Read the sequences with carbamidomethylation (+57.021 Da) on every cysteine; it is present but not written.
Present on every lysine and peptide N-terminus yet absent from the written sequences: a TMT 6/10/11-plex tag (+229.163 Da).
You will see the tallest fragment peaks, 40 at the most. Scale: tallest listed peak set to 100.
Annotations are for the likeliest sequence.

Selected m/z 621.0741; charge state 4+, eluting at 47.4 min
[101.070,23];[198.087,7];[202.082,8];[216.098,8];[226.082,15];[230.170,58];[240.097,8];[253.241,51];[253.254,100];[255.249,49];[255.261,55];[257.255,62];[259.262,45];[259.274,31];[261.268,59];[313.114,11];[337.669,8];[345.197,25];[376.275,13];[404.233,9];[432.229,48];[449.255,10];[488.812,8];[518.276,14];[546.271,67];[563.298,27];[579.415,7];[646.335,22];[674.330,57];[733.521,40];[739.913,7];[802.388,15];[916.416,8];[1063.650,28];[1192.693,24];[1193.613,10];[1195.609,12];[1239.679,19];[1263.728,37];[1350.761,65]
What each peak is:
b3: 546.271
y8: 1350.761
intact tag: 230.170
b4: 674.330
b2: 432.229
y7: 1263.728
y5: 1063.650
b1: 345.197
y6: 1192.693
immonium Q: 101.070
a4: 646.335
b5: 802.388
a3: 518.276
y1: 376.275
a2: 404.233
y4^2+: 488.812
y9^2+: 739.913
Plausible peptides:
1. DSNQQNSQSAESQDKK - 99%
Modified residues: only the fixed ones
Elemental formula: C92[13C]12H172N27[15N]3O39
Monoisotopic mass: 2480.2712 Da
Error: -1.6 ppm
Intensity explained: 44%
Cleavages seen: 12 of 15
Species: Mytilus galloprovincialis
Neutral mass: 2480.267 Da
Residues the ladder does not order: N6-S7, Q13-K15

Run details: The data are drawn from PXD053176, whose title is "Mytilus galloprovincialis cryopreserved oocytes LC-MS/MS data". The specimen is from Mytilus galloprovincialis. The sample: material: oocytes; multiplexed conditions: seawater control, DMSO 1.5 M, ethylene glycol 1.5 M, each cryoprotectant with flash freezing or monitored slow freezing; fraction: 3. Enzyme used for proteolysis: trypsin. Measurements were performed with LTQ Orbitrap Elite as the instrument.